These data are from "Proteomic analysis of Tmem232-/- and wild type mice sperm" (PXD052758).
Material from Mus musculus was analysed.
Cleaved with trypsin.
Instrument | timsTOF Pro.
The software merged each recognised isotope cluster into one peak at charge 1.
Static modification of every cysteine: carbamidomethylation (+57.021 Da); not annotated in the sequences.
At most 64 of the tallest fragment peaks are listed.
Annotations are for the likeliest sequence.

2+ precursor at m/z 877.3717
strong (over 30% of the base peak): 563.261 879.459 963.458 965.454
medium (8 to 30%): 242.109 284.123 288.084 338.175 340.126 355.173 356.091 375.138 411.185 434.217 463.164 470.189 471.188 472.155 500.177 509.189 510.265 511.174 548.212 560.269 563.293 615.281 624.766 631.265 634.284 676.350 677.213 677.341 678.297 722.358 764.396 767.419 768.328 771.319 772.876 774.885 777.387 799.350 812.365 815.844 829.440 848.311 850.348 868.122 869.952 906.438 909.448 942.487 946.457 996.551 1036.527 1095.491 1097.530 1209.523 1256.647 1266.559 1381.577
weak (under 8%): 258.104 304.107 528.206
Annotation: y3 +QMR = 434.22, y4 +E = 563.26, y5 +L = 676.35, y6 +T = 777.39, y7 +E = 906.44, y8 +G = 963.46, y10 +DM = 1209.52, y11 +G = 1266.56, y12 +D = 1381.58, b9 = 848.31, y11-18^2 = 624.77, y14-18^2 = 768.33, b3-18 = 284.12, b5-18 = 470.19, int. DGD = 288.08
Proposed peptides:
  [Acetyl]-ASTADGDMGETLEQMR [very strong]
Molecular formula: C68H112N20O30S2
Error: -0.4 ppm
Intensity explained: 36%
Species: Mus musculus
Precursor neutral mass: 1752.729 Da